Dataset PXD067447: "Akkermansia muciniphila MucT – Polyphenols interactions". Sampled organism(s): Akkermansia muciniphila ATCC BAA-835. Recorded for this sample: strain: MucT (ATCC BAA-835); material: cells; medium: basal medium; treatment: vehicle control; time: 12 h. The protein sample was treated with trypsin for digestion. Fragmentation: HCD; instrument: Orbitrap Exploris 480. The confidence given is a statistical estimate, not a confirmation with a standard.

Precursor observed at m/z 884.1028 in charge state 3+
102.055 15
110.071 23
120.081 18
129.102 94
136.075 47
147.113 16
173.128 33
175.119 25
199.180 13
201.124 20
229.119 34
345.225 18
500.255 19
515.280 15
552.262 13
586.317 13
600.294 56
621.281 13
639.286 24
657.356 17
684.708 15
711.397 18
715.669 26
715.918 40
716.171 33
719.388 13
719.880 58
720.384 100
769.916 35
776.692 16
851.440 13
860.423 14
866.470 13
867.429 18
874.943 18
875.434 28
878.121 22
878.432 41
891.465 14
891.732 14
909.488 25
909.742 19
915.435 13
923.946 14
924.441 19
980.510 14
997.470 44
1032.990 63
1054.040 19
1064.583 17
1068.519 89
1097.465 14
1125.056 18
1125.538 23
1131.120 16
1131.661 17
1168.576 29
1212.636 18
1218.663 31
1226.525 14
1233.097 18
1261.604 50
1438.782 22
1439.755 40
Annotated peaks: 1068.519 -> y18++; 1032.990 -> y17++; 600.294 -> y10++; 1261.604 -> y22++; 136.075 -> imm. Y; 997.470 -> y16++; 878.432 -> prec-NH3+++; 1168.576 -> y20++; 175.119 -> y1+; 500.255 -> y8++; 924.441 -> y15++ M+1; 1125.056 -> y19++; 345.225 -> y3+; 120.081 -> imm. F; 1233.097 -> y21++; 657.356 -> b7+; 515.280 -> b5+; 102.055 -> imm. E; 923.946 -> y15++; 915.435 -> y15-NH3++; 586.317 -> b6+
Peptide matches:
#1 KGESLAAFQQIYDAEYGYRDVAR - 0.99
Calculated monoisotopic mass: 2649.2823 Da
Error: +1.6 ppm
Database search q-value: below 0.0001
From protein: Tetratricopeptide repeat protein (Amuc_1443, B2UKZ2)
Measured neutral mass: 2649.287 Da
Stretches of unproven order: Q9-D13, A14-E15, Y16-D20, V21-A22